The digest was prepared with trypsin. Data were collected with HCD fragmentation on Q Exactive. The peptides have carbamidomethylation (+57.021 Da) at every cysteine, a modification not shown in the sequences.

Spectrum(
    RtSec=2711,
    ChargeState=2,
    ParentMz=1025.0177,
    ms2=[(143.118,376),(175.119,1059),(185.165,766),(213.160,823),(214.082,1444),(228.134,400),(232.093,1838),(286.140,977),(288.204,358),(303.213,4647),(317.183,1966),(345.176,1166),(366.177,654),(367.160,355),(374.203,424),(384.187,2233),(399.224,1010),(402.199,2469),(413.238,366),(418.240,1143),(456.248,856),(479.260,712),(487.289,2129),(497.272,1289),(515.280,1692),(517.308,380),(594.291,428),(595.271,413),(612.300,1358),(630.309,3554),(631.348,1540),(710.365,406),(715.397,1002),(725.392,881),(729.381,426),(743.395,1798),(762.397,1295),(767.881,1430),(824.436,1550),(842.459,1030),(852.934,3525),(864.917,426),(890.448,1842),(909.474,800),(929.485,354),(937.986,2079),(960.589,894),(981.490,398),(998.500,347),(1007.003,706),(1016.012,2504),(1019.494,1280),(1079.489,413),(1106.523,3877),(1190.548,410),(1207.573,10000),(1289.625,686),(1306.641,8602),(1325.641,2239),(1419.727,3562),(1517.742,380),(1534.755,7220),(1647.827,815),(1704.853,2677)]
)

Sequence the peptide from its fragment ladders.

The neutral mass is 2048.021 Da for the 2+ precursor at m/z 1025.0177.

From the C-terminus, the y series, with water plus one proton (19.018) as its origin:
y2 303.213: +284.195 = a gap consistent with K + R
y3 418.240: +115.027 = D
y4 517.308: +99.068 = V
y5 631.348: +114.040 = N
y6 762.397: +131.049 = M
y7 890.448: +128.051 = Q
y8 1019.494: +129.046 = E
y9 1106.523: +87.029 = S
y10 1207.573: +101.050 = T
y11 1306.641: +99.068 = V
y12 1419.727: +113.086 = L/I
y13 1534.755: +115.028 = D
y14 1647.827: +113.072 = L/I
y15 1704.853: +57.026 = G
Delta (MH+ - last y): 344.18 = a gap (residues unknown)

Series: b; read from: N-terminus; start: a proton (1.007):
b? 232.093: +231.086 = a gap consistent with A + C(+57.02)
b? 345.176: +113.083 = L/I
b? 402.199: +57.023 = G
b? 515.280: +113.081 = L/I
b? 630.309: +115.029 = D
b? 743.395: +113.086 = L/I
b? 842.459: +99.064 = V

Reading, N- to C-terminus: <gap 231.086>LGLDLVTSEQMNVD<gap 284.195> (unresolved stretches are given as masses). L stands for leucine or isoleucine, which have the same mass.

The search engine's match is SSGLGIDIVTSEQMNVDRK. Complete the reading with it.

The gap of 231.086 is SSG, calculated 231.086.
The gap of 284.195 is RK, calculated 284.196.
The peptide's calculated mass is 2048.021 Da.

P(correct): 0.99
Fragment matches: 1207.573 -> y10; 1306.641 -> y11; 1534.755 -> y13; 303.213 -> y2; 1106.523 -> y9; 1419.727 -> y12; 630.309 -> b7; 852.934 -> y15++; 1704.853 -> y15; 1016.012 -> p-H2O++; 402.199 -> b5; 384.187 -> b5-H2O; 487.289 -> a6; 937.986 -> y17++; 317.183 -> a4; 890.448 -> y7; 232.093 -> b3; 743.395 -> b8; 515.280 -> b6; 631.348 -> y5; 214.082 -> b3-H2O; 767.881 -> y13++; 612.300 -> b7-H2O; 762.397 -> y6; 497.272 -> b6-H2O; 1019.494 -> y8; 345.176 -> b4; 418.240 -> y3; 842.459 -> b9; 399.224 -> internal LGID; 715.397 -> a8; 286.140 -> internal GID; 725.392 -> b8-H2O; 213.160 -> internal IV; 1647.827 -> y14; 909.474 -> y16++; 185.165 -> internal IV-CO; 1289.625 -> y11-NH3; 374.203 -> a5; 1190.548 -> y10-NH3; 710.365 -> y12++; 228.134 -> internal GLG; 981.490 -> y18++; 1517.742 -> y13-NH3; 517.308 -> y4